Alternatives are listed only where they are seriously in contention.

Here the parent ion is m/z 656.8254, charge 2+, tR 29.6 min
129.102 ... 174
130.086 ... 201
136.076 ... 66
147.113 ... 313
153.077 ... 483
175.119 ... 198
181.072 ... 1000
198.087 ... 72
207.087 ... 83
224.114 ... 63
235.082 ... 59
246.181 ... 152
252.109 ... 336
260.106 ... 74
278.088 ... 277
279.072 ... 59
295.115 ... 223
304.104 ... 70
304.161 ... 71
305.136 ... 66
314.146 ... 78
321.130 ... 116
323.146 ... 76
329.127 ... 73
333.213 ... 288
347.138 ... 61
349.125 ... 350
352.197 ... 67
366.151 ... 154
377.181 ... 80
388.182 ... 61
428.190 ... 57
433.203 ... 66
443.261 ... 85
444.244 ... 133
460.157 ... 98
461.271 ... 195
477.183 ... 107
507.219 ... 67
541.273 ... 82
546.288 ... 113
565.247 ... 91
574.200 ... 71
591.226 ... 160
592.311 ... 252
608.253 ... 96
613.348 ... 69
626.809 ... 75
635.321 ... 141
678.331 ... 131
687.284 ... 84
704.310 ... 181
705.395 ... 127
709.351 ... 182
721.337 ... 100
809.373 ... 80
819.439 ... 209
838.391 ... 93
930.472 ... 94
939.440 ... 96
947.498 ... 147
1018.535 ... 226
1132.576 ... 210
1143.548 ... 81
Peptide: [Carbamyl]-HNAQNLMQSVK - 0.99
Modified residues: carbamylation on the N-terminus | Backbone bonds with an ion: 10 of 10 | Order not fixed by the main ion series: none
Annotated peaks:
mz,ion
129.102,y1-H2O
130.086,y1-NH3
147.113,y1
153.077,a1
181.072,b1
246.181,y2
260.106,int. MQ
278.088,b2-NH3
295.115,b2
314.146,int. NAQ
329.127,int. MQS-H2O
333.213,y3
347.138,int. MQS
349.125,b3-NH3
366.151,b3
428.190,int. NAQN
443.261,y4-H2O
444.244,y4-NH3
461.271,y4
477.183,b4-NH3
591.226,b5-NH3
592.311,y5
608.253,b5
704.310,b6-NH3
705.395,y6
721.337,b6
819.439,y7
930.472,y8-NH3
947.498,y8
1018.535,y9
1132.576,y10

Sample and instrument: The sample was prepared from Homo sapiens. Recorded for this sample: clinical group: histologically normal; time: adult; material: monocytes; extract: basic reversed-phase peptide fractionation; method: basic reversed-phase fractionation, LTQ Orbitrap Elite; fraction: 16. Tandem mass spectra were obtained by HCD.